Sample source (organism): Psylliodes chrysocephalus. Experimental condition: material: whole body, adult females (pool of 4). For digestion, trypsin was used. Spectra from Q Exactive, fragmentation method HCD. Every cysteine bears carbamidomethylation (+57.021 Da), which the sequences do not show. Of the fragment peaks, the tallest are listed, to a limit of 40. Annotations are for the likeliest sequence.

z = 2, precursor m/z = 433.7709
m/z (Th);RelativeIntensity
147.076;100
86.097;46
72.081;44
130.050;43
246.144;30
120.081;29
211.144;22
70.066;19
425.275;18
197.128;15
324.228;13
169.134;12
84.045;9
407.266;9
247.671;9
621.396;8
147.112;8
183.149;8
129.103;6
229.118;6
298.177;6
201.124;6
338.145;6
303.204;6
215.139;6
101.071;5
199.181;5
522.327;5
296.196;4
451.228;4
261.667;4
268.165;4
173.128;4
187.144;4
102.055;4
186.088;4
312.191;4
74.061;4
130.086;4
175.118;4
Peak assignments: immonium P at 70.07 | immonium V at 72.08 | immonium T at 74.06 | immonium Q-NH3 at 84.05 | immonium L/I at 86.10 | immonium Q at 101.07 | y1-NH3 at 130.05 | y1 at 147.08 | internal PV-CO at 169.13 | a2 at 183.15 | internal IT-CO at 187.14 | internal PV at 197.13 | b2 at 211.14 | internal IT at 215.14 | y2-NH3 at 229.12 | y2 at 246.14 | internal PVV at 296.20 | internal TPV at 298.18 | internal ITP at 312.19 | b3 at 324.23 | b4-H2O at 407.27 | b4 at 425.28 | b5 at 522.33 | b6 at 621.40
Shortlist: {"PLITPVVQ": 0.99}
Molecular formula: C41H71N9O11; Theoretical neutral mass: 865.5273 Da; Matched intensity: 81%; Bond coverage: 6 of 7; From protein: Glyoxylate reductase/hydroxypyruvate reductase (PSYICH_LOCUS36, A0A9P0CG54); Protein's organism: Psylliodes chrysocephalus; Order taken from the database: P1-L2